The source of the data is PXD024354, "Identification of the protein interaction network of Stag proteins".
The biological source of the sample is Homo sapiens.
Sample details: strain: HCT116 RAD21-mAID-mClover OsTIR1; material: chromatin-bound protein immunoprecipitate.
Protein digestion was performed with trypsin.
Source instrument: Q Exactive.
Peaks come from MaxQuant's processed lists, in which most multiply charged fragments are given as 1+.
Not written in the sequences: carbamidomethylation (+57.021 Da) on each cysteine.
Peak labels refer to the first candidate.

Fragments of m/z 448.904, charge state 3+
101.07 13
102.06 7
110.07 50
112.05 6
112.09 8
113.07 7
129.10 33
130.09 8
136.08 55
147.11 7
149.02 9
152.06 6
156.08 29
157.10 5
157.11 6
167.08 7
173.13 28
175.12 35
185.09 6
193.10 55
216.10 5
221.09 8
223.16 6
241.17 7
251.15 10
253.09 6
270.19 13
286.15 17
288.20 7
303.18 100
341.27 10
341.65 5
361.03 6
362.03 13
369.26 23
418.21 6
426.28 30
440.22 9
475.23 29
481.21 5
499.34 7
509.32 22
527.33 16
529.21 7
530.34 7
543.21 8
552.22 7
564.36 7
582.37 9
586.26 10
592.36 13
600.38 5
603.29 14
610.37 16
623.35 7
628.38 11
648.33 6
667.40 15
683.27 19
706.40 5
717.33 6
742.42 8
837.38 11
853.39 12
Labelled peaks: 175.12 y1 +R | 303.18 y2 +Q | 418.21 y3 +D | 475.23 y4 +G | 603.29 y5 +Q | 717.33 y6 +N | 270.19 b2 +RL | 369.26 b3 +V | 426.28 b4 +G | 527.33 b5 +T | 628.38 b6 +T | 742.42 b7 +N | 157.11 y1-H2O | 286.15 y2-NH3 | 586.26 y5-NH3 | 509.32 b5-H2O | 610.37 b6-H2O | 341.27 a3 | 499.34 a5 | 600.38 a6 | 101.07 imm(Q) | 112.09 imm(R-NH3)
Likeliest peptide: RLVGTTNQGDQR
Estimated confidence: 99%
Modifications: none
Formula: C53H93N21O20
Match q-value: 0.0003
From protein: Helicase SRCAP (SRCAP, Q6ZRS2)
Position in protein: 3195-3206
Organism: Homo sapiens
Observed mass: 1343.690 Da
Residues the ladder does not order: R1-L2